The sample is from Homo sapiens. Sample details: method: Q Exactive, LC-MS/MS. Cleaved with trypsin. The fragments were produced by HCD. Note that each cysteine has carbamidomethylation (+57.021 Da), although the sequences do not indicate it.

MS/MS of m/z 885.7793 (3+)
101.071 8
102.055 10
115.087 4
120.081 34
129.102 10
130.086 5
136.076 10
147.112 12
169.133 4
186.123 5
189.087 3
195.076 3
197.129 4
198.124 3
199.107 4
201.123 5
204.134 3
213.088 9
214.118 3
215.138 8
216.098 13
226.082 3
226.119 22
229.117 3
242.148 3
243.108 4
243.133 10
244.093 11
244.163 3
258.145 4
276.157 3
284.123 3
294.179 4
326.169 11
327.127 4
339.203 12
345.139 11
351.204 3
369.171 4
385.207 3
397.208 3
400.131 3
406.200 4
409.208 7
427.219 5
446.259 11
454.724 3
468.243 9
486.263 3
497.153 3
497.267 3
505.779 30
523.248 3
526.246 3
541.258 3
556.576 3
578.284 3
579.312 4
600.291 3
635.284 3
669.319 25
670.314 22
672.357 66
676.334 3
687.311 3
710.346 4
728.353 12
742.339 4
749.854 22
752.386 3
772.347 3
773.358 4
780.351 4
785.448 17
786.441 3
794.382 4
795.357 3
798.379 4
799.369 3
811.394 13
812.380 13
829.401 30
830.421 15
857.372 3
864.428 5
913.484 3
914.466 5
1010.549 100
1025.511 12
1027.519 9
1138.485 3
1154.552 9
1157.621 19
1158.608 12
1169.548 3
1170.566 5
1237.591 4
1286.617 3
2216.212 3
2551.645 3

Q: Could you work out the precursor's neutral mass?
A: Using (m/z − 1.00728) × 3, the mass is 2654.316 Da.

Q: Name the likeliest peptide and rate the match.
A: TPTSVNQTPVETNEFPQLPEGLEK
Confidence in the match: 0.99

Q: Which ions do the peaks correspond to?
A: 147.112 = y1 | 276.157 = y2 | 446.259 = y4 | 672.357 = y6 | 785.448 = y7 | 913.484 = y8 | 1010.549 = y9 | 505.779 = y9^2+ | 1157.621 = y10 | 579.312 = y10^2+ | 199.107 = b2 | 486.263 = b5 | 600.291 = b6 | 728.353 = b7 | 829.401 = b8 | 1025.511 = b10 | 1154.552 = b11 | 129.102 = y1-18 | 130.086 = y1-17 | 258.145 = y2-18 | 497.267 = y9-17^2+ | 369.171 = b4-18 | 468.243 = b5-18 | 710.346 = b7-18 | 811.394 = b8-18 | 812.380 = b8-17 | 1237.591 = b12-18 | 169.133 = int PV-28 | 186.123 = int VN-28 | 189.087 = int TS | 197.129 = int PV | 198.124 = int PQ-28 | 201.123 = int VE-28 | 214.118 = int VN | 215.138 = int LE-28 | 216.098 = int TN | 226.082 = int NE-18 | 226.119 = int PQ | 229.117 = int VE | 242.148 = int QL | 243.108 = int NQ | 243.133 = int LE | 244.093 = int NE | 284.123 = int PEG | 326.169 = int PVE | 327.127 = int ETN-18 | 339.203 = int PQL | 345.139 = int ETN | 385.207 = int PTSV | 397.208 = int LPEG | 427.219 = int TPVE | 526.246 = int PEGLE | 541.258 = int PVETN | 101.071 = imm Q | 102.055 = imm E | 120.081 = imm F